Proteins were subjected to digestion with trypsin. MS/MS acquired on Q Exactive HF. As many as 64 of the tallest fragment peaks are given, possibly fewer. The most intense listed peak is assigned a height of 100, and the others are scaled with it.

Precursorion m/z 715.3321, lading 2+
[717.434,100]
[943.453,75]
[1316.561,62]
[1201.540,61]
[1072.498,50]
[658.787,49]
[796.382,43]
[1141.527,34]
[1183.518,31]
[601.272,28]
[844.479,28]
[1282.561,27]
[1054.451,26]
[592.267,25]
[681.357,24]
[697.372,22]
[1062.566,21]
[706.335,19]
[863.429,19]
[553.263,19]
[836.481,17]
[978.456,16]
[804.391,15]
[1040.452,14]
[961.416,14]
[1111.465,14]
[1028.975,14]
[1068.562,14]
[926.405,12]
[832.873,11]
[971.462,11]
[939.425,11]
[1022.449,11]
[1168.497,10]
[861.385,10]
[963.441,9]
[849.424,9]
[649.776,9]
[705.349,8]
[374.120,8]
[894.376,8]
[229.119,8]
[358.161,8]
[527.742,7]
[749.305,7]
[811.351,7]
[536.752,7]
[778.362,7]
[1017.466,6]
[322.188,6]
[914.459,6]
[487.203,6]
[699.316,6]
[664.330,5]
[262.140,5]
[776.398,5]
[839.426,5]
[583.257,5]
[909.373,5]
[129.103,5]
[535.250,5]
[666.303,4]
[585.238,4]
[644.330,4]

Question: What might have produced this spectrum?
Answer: IDEEFDKYQDK
Match confidence: very strong, 99%
Other candidates: none found

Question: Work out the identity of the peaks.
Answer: y2 = 262.14, y4 = 553.26, y5 = 681.36, y6 = 796.38, y7 = 943.45, y8 = 1072.50, y8^2 = 536.75, y9 = 1201.54, y9^2 = 601.27, y10 = 1316.56, y10^2 = 658.79, b2 = 229.12, b3 = 358.16, b4 = 487.20, b6 = 749.31, b8 = 1040.45, y1-H2O = 129.10, y4-H2O = 535.25, y5-NH3 = 664.33, y8-H2O^2 = 527.74, y9-H2O = 1183.52, y9-H2O^2 = 592.27, y10-H2O^2 = 649.78, b8-H2O = 1022.45, int. DEE = 374.12